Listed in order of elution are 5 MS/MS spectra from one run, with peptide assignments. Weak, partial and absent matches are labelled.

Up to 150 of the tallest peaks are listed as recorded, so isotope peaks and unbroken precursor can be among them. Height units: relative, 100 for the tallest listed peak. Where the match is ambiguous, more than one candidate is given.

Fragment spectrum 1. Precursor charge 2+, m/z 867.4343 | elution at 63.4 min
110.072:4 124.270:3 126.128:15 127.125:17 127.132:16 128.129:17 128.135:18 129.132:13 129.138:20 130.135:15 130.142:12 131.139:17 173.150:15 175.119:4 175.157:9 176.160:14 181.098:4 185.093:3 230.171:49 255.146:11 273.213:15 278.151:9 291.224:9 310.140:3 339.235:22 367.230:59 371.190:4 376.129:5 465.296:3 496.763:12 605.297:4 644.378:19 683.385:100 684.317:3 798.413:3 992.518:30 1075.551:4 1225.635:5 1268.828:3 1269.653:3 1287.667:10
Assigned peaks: 110.072 = imm. H, 126.128 = tag reporter, 127.125 = tag reporter, 127.132 = tag reporter, 128.129 = tag reporter, 128.135 = tag reporter, 129.132 = tag reporter, 129.138 = tag reporter, 130.135 = tag reporter, 130.142 = tag reporter, 131.139 = tag reporter, 175.119 = y1, 185.093 = int. PS, 230.171 = intact tag, 255.146 = y2-NH3, 310.140 = int. PPD, 339.235 = a1, 367.230 = b1, 376.129 = int. PPT[Phospho], 496.763 = y10 2+, 644.378 = b4-H3PO4, 683.385 = y7, 684.317 = y13 2+, 798.413 = y8, 992.518 = y10, 1075.551 = y11-H3PO4, 1269.653 = y13-H3PO4
Matches: {"[TMT6plex]-HPPT[Phospho]PPDPSGGLPR": "90%"}

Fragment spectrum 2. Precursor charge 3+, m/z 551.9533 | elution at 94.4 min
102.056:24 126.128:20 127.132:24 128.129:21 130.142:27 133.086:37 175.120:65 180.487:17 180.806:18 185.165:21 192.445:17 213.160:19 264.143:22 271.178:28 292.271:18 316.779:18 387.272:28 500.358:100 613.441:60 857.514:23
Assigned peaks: 102.056 = imm. E, 126.128 = tag reporter, 127.132 = tag reporter, 128.129 = tag reporter, 130.142 = tag reporter, 175.120 = y1, 185.165 = int. LV-CO, 213.160 = int. LV, 271.178 = y2-NH3, 387.272 = y3, 500.358 = y4, 613.441 = y5, 857.514 = y7
Matches: {"[TMT6plex]-TS[Phospho]GNQDEILVIR": "50%", "[TMT6plex]-T[Phospho]SGNQDEILVIR": "40%"}

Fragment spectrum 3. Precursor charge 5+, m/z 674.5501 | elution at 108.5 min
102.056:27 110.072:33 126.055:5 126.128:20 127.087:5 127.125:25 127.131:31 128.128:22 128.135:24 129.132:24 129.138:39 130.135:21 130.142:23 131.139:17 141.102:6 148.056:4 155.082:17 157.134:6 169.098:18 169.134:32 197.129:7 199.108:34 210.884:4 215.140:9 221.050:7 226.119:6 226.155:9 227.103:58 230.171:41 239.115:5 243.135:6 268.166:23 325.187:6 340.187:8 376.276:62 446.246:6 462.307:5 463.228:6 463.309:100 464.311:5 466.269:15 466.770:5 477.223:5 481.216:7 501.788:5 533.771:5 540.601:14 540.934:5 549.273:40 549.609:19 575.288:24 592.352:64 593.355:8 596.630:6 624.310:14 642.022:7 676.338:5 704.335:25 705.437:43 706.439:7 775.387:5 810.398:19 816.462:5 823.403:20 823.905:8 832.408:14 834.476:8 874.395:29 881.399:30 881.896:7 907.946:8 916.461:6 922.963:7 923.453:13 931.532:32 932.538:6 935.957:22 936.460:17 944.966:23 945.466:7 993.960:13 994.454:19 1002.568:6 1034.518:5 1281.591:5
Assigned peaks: 102.056 = imm. E, 110.072 = imm. H, 126.128 = tag reporter, 127.087 = int. GP-CO, 127.125 = tag reporter, 127.131 = tag reporter, 128.128 = tag reporter, 128.135 = tag reporter, 129.132 = tag reporter, 129.138 = tag reporter, 130.135 = tag reporter, 130.142 = tag reporter, 131.139 = tag reporter, 141.102 = int. PA-CO, 155.082 = int. GP, 169.098 = int. PA, 169.134 = int. PV-CO, 197.129 = int. PV, 199.108 = int. PE-CO, 215.140 = int. EL-CO, 226.119 = int. PAG, 227.103 = int. PE, 230.171 = intact tag, 239.115 = int. TH, 243.135 = int. EL, 268.166 = int. PVA, 325.187 = int. AGPV, 340.187 = int. PEL, 376.276 = y1, 446.246 = b2, 463.309 = y2, 464.311 = y2 M+1, 466.269 = y6 2+, 466.770 = y6 2+ M+1, 477.223 = int. HQNP, 481.216 = int. THQN, 501.788 = y7 2+, 575.288 = b3, 592.352 = y3, 593.355 = y3 M+1, 676.338 = a4, 704.335 = b4, 705.437 = y4, 706.439 = y4 M+1, 775.387 = b12-H3PO4 2+, 816.462 = y5-H2O, 832.408 = b13-H3PO4 2+, 834.476 = y5, 874.395 = b6-H3PO4, 881.399 = b13 2+, 881.896 = b13 2+ M+1, 916.461 = b15-H3PO4 2+, 931.532 = y6, 932.538 = y6 M+1, 944.966 = b16-H3PO4 2+, 945.466 = b16-H3PO4 2+ M+1, 993.960 = b16 2+, 994.454 = b16 2+ M+1, 1002.568 = y7, 1281.591 = b9
Matches: {"[TMT6plex]-SEEETS[Phospho]PLVTHQNPAGPVAIAPELESK[TMT6plex]": "70%", "[TMT6plex]-SEEET[Phospho]SPLVTHQNPAGPVAIAPELESK[TMT6plex]": "25%"}

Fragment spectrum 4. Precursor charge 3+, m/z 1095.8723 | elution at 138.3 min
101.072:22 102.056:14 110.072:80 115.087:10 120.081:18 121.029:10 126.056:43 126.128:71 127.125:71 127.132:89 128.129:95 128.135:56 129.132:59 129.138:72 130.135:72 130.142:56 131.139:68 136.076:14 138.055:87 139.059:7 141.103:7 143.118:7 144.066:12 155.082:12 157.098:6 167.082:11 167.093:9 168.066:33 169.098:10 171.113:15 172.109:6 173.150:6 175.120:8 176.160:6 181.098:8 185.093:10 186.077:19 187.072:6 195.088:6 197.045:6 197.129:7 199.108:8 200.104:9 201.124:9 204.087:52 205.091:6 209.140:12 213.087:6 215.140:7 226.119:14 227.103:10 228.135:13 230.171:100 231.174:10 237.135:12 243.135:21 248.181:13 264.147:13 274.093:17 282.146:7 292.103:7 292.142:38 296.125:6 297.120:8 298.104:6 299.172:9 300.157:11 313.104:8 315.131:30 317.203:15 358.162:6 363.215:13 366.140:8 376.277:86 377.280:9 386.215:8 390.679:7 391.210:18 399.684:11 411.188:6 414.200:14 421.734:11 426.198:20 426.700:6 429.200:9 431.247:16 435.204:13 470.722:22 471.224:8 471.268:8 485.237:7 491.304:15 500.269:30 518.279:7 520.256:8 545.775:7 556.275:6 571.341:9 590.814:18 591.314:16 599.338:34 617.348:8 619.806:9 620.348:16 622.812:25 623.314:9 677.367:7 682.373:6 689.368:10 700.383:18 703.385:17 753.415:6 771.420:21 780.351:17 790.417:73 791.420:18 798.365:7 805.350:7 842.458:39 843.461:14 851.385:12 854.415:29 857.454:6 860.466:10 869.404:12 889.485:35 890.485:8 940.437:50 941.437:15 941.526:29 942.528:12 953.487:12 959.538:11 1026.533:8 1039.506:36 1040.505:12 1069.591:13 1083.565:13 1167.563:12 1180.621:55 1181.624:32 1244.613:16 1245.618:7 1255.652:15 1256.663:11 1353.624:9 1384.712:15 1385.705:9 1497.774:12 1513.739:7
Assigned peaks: 101.072 = imm. Q, 102.056 = imm. E, 110.072 = imm. H, 120.081 = imm. F, 126.128 = tag reporter, 127.125 = tag reporter, 127.132 = tag reporter, 128.129 = tag reporter, 128.135 = tag reporter, 129.132 = tag reporter, 129.138 = tag reporter, 130.135 = tag reporter, 130.142 = tag reporter, 131.139 = tag reporter, 230.171 = intact tag, 231.174 = intact tag M+1, 292.142 = int. PGH, 299.172 = int. AVQ, 300.157 = int. ADL, 315.131 = int. QAD, 317.203 = b1, 358.162 = int. DLE, 376.277 = y1, 377.280 = y1 M+1, 391.210 = int. PGHV, 414.200 = int. VQAD, 429.200 = int. ADLE, 431.247 = b2, 491.304 = y2, 500.269 = b3-H3PO4, 545.775 = y7 2+, 590.814 = y9-CH4SO 2+, 591.314 = y9-CH4SO 2+ M+1, 599.338 = b4-H3PO4, 620.348 = y3, 622.812 = y9 2+, 623.314 = y9 2+ M+1, 700.383 = b5-H3PO4, 703.385 = y4-CH4SO, 771.420 = b6-H3PO4, 780.351 = b5-H2O, 790.417 = y5-CH4SO, 791.420 = y5-CH4SO M+1, 798.365 = b5, 842.458 = b7-H3PO4, 843.461 = b7-H3PO4 M+1, 851.385 = b6-H2O, 854.415 = y5, 869.404 = b6, 889.485 = y6-CH4SO, 890.485 = y6-CH4SO M+1, 940.437 = b7, 941.437 = b7 M+1, 941.526 = b8-H3PO4, 942.528 = b8-H3PO4 M+1, 953.487 = y6, 1039.506 = b8, 1040.505 = b8 M+1, 1069.591 = b9-H3PO4, 1083.565 = y8-CH4SO, 1167.563 = b9, 1180.621 = y9-CH4SO, 1181.624 = y9-CH4SO M+1, 1244.613 = y9, 1245.618 = y9 M+1, 1255.652 = b11-H3PO4, 1256.663 = b11-H3PO4 M+1, 1353.624 = b11, 1384.712 = y11-CH4SO, 1385.705 = y11-CH4SO M+1, 1497.774 = b13-H3PO4
Matches: {"[TMT6plex]-SNS[Phospho]VTAAVQADLELEGFPGHVSM[Oxidation]EDK[TMT6plex]": "50%", "[TMT6plex]-SNSVT[Phospho]AAVQADLELEGFPGHVSM[Oxidation]EDK[TMT6plex]": "45%"}

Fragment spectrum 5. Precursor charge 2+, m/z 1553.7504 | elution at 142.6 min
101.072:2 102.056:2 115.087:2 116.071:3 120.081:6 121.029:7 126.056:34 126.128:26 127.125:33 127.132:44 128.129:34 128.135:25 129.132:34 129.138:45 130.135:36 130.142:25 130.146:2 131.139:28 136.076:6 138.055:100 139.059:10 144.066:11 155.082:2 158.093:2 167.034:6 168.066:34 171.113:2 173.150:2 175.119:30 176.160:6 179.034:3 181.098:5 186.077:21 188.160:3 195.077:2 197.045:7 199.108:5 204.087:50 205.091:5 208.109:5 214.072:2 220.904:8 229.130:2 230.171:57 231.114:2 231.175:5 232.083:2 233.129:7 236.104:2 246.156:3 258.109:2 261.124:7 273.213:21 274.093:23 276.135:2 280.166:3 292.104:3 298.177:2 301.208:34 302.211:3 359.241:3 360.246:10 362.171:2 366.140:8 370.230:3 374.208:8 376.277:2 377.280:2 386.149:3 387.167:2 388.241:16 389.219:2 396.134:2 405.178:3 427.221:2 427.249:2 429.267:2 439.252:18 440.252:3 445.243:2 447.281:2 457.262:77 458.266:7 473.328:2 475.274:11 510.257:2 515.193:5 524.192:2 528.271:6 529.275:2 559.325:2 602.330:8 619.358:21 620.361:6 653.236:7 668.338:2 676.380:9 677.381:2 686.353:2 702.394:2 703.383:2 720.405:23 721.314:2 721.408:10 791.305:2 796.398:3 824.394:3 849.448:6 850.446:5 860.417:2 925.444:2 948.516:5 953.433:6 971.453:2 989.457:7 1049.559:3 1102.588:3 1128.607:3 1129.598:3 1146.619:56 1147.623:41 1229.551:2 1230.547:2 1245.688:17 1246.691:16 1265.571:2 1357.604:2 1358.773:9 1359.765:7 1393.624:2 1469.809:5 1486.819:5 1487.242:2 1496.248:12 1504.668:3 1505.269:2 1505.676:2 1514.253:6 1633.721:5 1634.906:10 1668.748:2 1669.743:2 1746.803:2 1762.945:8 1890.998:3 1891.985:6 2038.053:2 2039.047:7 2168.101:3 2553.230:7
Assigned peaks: 101.072 = imm. Q, 102.056 = imm. E, 120.081 = imm. F, 126.128 = tag reporter, 127.125 = tag reporter, 127.132 = tag reporter, 128.129 = tag reporter, 128.135 = tag reporter, 129.132 = tag reporter, 129.138 = tag reporter, 130.135 = tag reporter, 130.142 = tag reporter, 130.146 = tag reporter, 131.139 = tag reporter, 136.076 = imm. Y, 158.093 = y1-NH3, 175.119 = y1, 229.130 = y2-NH3, 230.171 = intact tag, 231.175 = intact tag M+1, 246.156 = y2, 273.213 = a1, 280.166 = int. VPT-H2O, 298.177 = int. VPT, 301.208 = b1, 302.211 = b1 M+1, 359.241 = y3, 360.246 = a2, 362.171 = int. TPY, 370.230 = b2-H2O, 374.208 = int. PYL, 386.149 = int. PC[Carbamidomethyl]Q, 387.167 = int. QEF-H2O, 388.241 = b2, 389.219 = int. FQI, 405.178 = int. QEF, 427.221 = int. PTVE, 445.243 = int. PYLA, 457.262 = b3-H3PO4, 458.266 = b3-H3PO4 M+1, 515.193 = int. PC[Carbamidomethyl]QE, 528.271 = int. PTVET, 529.275 = int. PTVET M+1, 602.330 = y5-NH3, 619.358 = y5, 620.361 = y5 M+1, 702.394 = y6-H2O, 703.383 = y6-NH3, 720.405 = y6, 721.408 = y6 M+1, 791.305 = int. PC[Carbamidomethyl]QEFE, 849.448 = y7, 850.446 = y7 M+1, 948.516 = y8, 971.453 = b7-H3PO4, 1049.559 = y9, 1128.607 = y10-H2O, 1146.619 = y10, 1147.623 = y10 M+1, 1245.688 = y11, 1246.691 = y11 M+1, 1358.773 = y12, 1359.765 = y12 M+1, 1469.809 = y13-NH3, 1486.819 = y13, 1890.998 = y16, 2038.053 = y17
Matches: {"[TMT6plex]-ASS[Phospho]PC[Carbamidomethyl]QEFEQFQIVPTVETPYLAR": "98%"}

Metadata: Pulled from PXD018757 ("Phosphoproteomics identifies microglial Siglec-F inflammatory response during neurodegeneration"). Derived from Mus musculus. Sample conditions: method: TMT labelled, phosphopeptide enrichment, LC-MS/MS. The protease here was trypsin. MS2 fragmentation method: HCD.